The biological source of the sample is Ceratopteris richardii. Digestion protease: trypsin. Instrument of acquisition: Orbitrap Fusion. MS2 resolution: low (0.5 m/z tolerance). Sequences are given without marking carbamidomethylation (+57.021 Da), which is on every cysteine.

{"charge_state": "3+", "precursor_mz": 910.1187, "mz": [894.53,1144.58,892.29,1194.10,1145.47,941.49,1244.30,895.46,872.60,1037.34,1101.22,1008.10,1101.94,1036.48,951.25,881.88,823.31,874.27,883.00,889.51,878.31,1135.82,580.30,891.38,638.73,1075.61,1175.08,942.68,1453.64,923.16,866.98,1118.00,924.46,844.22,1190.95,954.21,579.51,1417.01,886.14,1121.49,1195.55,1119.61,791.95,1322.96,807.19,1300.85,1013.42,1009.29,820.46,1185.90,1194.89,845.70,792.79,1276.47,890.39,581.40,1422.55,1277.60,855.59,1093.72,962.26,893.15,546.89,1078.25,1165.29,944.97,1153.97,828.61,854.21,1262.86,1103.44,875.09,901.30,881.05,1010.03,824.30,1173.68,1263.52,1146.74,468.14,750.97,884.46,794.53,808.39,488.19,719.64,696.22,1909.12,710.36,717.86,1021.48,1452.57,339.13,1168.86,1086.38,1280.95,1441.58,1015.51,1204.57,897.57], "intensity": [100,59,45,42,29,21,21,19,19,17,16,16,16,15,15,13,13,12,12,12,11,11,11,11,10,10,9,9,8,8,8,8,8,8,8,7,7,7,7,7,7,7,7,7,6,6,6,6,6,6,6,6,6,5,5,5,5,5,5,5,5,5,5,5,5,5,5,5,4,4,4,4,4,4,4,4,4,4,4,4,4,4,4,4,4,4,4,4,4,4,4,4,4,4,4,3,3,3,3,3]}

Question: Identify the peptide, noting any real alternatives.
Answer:
  GGQVVSEGNLPGQTKPSAVVEDPDGYK: 99%

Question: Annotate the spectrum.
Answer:
| m/z | ion |
|---|---|
| 638.73 | y12^2+ |
| 823.31 | y7 |
| 824.30 | y7 isotope |
| 891.38 | y26^3+ |
| 894.53 | y17^2+ |
| 924.46 | b10-NH3 |
| 941.49 | b10 |
| 942.68 | b10 isotope |
| 951.25 | y18^2+ |
| 1008.10 | y19^2+ |
| 1036.48 | y20^2+ |
| 1075.61 | b22^2+ |
| 1101.22 | y21^2+ |
| 1135.82 | y22-H2O^2+ |
| 1144.58 | y22^2+ |
| 1194.10 | y23^2+ |
| 1276.47 | y12 |
| 1277.60 | y12 isotope |

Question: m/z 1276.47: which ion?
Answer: The peak at m/z 1276.47 is the ion y12, which here means the last 12 residues (PSAVVEDPDGYK), charge 1+.

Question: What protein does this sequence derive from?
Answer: lactoylglutathione lyase (KP509_31G063600, A0A8T2QYQ6), residues 113 to 139.

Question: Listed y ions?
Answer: y7, y12, y17, y18, y19, y20, y21, y22, y23 and y26.